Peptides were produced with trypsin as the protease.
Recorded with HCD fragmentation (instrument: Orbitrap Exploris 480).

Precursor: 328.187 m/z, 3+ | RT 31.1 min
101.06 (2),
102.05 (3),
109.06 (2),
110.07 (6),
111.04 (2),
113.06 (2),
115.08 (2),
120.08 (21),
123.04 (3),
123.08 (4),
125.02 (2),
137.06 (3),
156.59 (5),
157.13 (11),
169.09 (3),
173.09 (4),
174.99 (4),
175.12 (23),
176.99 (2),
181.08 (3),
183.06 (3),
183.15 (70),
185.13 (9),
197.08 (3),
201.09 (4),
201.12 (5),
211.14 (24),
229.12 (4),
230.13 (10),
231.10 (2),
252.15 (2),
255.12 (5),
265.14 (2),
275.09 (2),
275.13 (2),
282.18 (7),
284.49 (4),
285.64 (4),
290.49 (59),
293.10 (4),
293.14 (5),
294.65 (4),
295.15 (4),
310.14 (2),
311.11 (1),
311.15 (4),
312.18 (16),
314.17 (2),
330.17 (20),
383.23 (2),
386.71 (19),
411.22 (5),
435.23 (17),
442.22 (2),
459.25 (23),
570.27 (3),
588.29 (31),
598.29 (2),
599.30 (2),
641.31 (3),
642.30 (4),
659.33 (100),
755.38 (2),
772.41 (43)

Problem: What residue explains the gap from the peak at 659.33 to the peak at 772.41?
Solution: A difference of 113.08 is observed; it matches leucine or isoleucine (L/I), residue mass 113.08.

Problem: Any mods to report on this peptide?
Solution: No.

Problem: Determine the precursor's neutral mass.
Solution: 981.539 Da, found by subtracting 1.00728 from the m/z and multiplying the difference by 3.

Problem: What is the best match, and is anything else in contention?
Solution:
1. LPLAEFHR - near certain

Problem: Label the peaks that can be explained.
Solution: 175.12: y1, 312.18: y2, 156.59: y2^2, 459.25: y3, 230.13: y3^2, 588.29: y4, 294.65: y4^2, 659.33: y5, 330.17: y5^2, 772.41: y6, 386.71: y6^2, 435.23: y7^2, 290.49: y7^3, 211.14: b2, 295.15: y2-NH3, 442.22: y3-NH3, 570.27: y4-H2O, 285.64: y4-H2O^2, 641.31: y5-H2O, 642.30: y5-NH3, 755.38: y6-NH3, 183.15: a2, 157.13: LA-CO internal, 173.09: AE-CO internal, 185.13: LA internal, 201.09: AE internal, 282.18: PLA internal, 314.17: LAE internal, 411.22: PLAE internal, 102.05: immonium E, 110.07: immonium H, 120.08: immonium F